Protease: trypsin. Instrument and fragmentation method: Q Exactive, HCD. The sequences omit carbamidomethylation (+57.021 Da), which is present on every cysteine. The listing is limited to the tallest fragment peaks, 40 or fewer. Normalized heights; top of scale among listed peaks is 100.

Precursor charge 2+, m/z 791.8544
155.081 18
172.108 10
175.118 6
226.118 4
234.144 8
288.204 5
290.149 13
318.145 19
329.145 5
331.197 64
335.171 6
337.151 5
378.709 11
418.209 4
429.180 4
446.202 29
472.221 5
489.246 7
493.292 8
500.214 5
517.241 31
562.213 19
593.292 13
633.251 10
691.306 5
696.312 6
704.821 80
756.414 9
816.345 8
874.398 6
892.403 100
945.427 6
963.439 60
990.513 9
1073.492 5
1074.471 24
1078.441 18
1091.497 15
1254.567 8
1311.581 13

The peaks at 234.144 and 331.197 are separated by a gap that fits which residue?
Here the gap is 97.053, a match for proline (P) with its residue mass of 97.053.

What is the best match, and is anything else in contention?
SSPGYQAPSDFDPSK [99%]

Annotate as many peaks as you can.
{"155.081": "int PG", "234.144": "y2", "318.145": "int PGY", "329.145": "b4", "331.197": "y3", "446.202": "int PGYQ", "517.241": "int PGYQA", "562.213": "int PSDFD", "593.292": "y5", "691.306": "b7", "696.312": "y13-17(2+)", "704.821": "y13(2+)", "874.398": "y8-18", "892.403": "y8", "945.427": "y9-18", "963.439": "y9", "1073.492": "y10-18", "1074.471": "y10-17", "1091.497": "y10", "1254.567": "y11", "1311.581": "y12"}

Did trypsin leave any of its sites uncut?
It has none.